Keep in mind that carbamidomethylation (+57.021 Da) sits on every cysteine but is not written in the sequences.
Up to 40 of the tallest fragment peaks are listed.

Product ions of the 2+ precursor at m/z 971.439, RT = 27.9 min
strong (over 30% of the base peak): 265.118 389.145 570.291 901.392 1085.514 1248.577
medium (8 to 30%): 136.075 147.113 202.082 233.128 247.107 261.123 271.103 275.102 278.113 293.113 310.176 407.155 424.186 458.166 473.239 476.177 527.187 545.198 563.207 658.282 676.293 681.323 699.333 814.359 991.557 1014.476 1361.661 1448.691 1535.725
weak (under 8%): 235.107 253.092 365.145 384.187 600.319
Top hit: EYNSSIYAISDEPYYK
Certainty: 0.99
Modified residues: none
Monoisotopic mass: 1940.8680 Da
Backbone bonds with an ion: 14 of 15
Taxon: Acetivibrio thermocellus
Stretches of unproven order: E1-Y2
Peak labels:
ion	m/z
imm. Y	136.075
y1	147.113
NS internal	202.082
PY-CO internal	233.128
YA internal	235.107
PY internal	261.123
a2	265.118
b2-H2O	275.102
YN internal	278.113
b2	293.113
y2	310.176
YNS internal	365.145
b3-H2O	389.145
b3	407.155
PYY internal	424.186
y3	473.239
b4-H2O	476.177
b5-H2O	563.207
y4	570.291
b6-H2O	676.293
y5	699.333
y6	814.359
y7	901.392
y8	1014.476
y9	1085.514
y10	1248.577
y11	1361.661
y12	1448.691
y13	1535.725

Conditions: The sample: organism: SEM1b microbial consortium (Ruminiclostridium thermocellum, Coprothermobacter proteolyticus, Methanothermobacter thermautotrophicus and others); material: cells from culture; medium: spruce cellulose medium; time: 13 h. Peptides were produced with trypsin as the protease. Acquisition details: instrument Q Exactive, fragmentation HCD.